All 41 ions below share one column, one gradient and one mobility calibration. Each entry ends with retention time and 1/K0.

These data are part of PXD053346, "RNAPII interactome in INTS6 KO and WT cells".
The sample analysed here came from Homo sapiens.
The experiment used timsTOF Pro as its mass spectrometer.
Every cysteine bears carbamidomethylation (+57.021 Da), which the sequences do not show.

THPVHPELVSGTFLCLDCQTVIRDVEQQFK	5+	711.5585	41.1	0.914
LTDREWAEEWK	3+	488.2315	22.0	0.765
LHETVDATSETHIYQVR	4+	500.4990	16.5	0.816
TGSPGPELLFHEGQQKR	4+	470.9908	19.6	0.759
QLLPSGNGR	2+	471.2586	13.9	0.773
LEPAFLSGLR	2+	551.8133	32.1	0.869
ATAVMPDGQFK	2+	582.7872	18.2	0.860
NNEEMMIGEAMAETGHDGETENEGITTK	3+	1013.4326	28.3	1.030
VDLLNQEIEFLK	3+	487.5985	38.9	0.766
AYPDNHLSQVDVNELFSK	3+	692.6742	30.1	0.870
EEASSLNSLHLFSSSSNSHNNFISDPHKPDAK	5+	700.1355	23.9	0.920
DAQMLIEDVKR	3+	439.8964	22.2	0.740
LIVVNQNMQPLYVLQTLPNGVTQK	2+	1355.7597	42.3	1.366
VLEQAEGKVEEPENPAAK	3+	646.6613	14.3	0.821
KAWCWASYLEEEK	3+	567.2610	30.2	0.797
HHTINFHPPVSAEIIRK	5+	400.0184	18.6	0.722
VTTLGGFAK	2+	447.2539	18.4	0.764
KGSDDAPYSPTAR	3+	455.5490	9.1	0.765
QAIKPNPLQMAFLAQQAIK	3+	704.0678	37.4	1.003
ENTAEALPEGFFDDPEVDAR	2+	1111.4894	34.4	1.184
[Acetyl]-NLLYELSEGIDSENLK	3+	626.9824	21.9	0.894
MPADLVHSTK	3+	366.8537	13.0	0.717
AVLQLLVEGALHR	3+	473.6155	37.5	0.770
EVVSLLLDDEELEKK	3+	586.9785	30.8	0.857
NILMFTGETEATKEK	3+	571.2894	24.4	0.856
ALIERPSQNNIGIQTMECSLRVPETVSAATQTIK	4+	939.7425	33.9	1.120
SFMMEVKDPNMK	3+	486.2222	21.3	0.805
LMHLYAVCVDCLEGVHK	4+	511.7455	27.9	0.784
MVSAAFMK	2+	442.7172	20.1	0.775
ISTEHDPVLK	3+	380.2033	11.5	0.684
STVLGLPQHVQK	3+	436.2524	17.4	0.718
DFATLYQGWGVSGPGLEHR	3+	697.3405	34.7	0.846
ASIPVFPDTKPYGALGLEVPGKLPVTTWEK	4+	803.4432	37.9	1.015
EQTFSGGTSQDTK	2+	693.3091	8.4	0.913
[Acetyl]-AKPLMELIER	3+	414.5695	20.2	0.724
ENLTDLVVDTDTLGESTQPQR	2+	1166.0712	34.1	1.220
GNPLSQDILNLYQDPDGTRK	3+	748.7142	32.7	0.894
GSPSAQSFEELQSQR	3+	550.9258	20.4	0.803
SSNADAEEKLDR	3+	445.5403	7.9	0.772
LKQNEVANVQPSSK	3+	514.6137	9.3	0.753
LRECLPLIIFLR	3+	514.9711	41.8	0.807